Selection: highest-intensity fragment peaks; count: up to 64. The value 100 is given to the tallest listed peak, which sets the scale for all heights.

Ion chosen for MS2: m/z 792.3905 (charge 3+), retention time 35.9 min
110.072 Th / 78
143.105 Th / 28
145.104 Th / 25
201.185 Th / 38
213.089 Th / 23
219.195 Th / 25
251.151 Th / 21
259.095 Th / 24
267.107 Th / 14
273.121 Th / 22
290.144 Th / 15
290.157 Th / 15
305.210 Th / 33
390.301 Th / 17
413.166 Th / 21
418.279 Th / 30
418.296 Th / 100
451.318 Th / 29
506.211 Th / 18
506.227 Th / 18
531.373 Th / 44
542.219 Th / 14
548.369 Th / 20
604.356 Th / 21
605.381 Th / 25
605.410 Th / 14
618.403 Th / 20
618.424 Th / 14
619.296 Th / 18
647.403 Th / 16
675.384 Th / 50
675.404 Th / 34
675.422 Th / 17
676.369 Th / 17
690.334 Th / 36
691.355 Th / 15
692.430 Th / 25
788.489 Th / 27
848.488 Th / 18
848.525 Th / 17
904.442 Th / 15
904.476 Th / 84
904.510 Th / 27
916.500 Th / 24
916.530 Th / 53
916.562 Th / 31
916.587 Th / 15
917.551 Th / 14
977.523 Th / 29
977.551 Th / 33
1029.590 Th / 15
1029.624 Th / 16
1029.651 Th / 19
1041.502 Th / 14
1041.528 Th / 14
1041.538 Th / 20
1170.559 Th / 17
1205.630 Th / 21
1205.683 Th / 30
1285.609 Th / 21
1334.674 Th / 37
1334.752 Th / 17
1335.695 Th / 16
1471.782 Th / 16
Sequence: (+304.21)-ILSTEEIDEHLTAISERD (confidence 99%)
Mods: an iTRAQ 8-plex tag on the N-terminus; Explained intensity: 42%; Bond coverage: 13 of 17; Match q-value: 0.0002; Source protein: Proteasome subunit alpha type (Ahy_A01g004655, A0A445ANY1); Position in protein: 229-246; Protein's organism: Arachis hypogaea; Measured neutral mass: 2374.150 Da; Order not shown by the fragments: T4-E5, L11-T12, S15-E16, R17-D18
Identified fragments: 110.072 is imm. H, 273.121 is y2-NH3, 290.144 is y2, 305.210 is cleaved tag, 390.301 is a1, 418.296 is b1, 506.227 is y4, 531.373 is b2, 618.403 is b3, 619.296 is y5, 690.334 is y6, 691.355 is y12-NH3^2+, 848.488 is b5, 904.476 is y8, 977.551 is b6, 1041.528 is y9, 1170.559 is y10, 1205.683 is b8, 1285.609 is y11, 1334.674 is b9, 1335.695 is b9 isotope, 1471.782 is b10

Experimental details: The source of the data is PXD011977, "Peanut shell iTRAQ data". Species of origin: Arachis hypogaea. Sample conditions: run type: fraction series; material: shell; extract: high-pH reversed-phase peptide fraction; itraq channels: mixed treatment conditions. The sample was digested using trypsin. The experiment used TripleTOF 5600 as its mass spectrometer.